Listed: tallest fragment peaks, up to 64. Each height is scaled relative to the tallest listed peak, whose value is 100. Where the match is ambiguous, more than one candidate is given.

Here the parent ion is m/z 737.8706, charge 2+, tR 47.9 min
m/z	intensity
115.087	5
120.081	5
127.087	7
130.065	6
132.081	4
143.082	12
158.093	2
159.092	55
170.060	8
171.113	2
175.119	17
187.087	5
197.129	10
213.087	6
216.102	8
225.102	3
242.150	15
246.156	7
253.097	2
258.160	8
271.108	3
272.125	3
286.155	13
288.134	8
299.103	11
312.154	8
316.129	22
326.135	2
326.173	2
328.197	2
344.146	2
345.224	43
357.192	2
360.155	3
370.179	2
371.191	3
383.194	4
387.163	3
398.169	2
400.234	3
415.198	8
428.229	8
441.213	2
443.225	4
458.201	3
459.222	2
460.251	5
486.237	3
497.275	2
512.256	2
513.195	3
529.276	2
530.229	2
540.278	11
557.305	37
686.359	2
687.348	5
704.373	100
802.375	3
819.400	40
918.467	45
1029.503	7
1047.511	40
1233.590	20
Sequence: AAVWEVDFPDVAR
Reliability: near certain
Chemical formula: C68H99N17O20; Theoretical neutral mass: 1473.7252 Da; Backbone bonds with an ion: 11 of 12; Residues the ladder does not order: none
Fragment assignments:
115.087	5	a2
120.081	5	F immonium
127.087	7	unknown
130.065	6	unknown
132.081	4	unknown
143.082	12	b2
158.093	2	y1-NH3
159.092	55	W immonium
170.060	8	unknown
171.113	2	int AV
175.119	17	y1
187.087	5	unknown
197.129	10	unknown
213.087	6	int PD
216.102	8	unknown
225.102	3	unknown
242.150	15	b3
246.156	7	y2
253.097	2	unknown
258.160	8	int VW-CO
271.108	3	unknown
272.125	3	unknown
286.155	13	int VW
288.134	8	int WE-CO
299.103	11	unknown
312.154	8	int PDV
316.129	22	int WE
326.135	2	int EVD-H2O
326.173	2	unknown
328.197	2	y3-NH3
344.146	2	int EVD
345.224	43	y3
357.192	2	int AVW
360.155	3	int DFP
370.179	2	unknown
371.191	3	unknown
383.194	4	int PDVA
387.163	3	unknown
398.169	2	unknown
400.234	3	a4
415.198	8	int VWE
428.229	8	b4
441.213	2	unknown
443.225	4	y4-NH3
458.201	3	unknown
459.222	2	int VDFP
460.251	5	y4
486.237	3	int AVWE
497.275	2	unknown
512.256	2	unknown
513.195	3	unknown
529.276	2	unknown
530.229	2	unknown
540.278	11	y5-NH3
557.305	37	y5
686.359	2	y6-H2O
687.348	5	y6-NH3
704.373	100	y6
802.375	3	y7-NH3
819.400	40	y7
918.467	45	y8
1029.503	7	y9-H2O
1047.511	40	y9
1233.590	20	y10

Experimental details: Fragmentation was carried out by HCD. These are synthetic peptides, not a digest.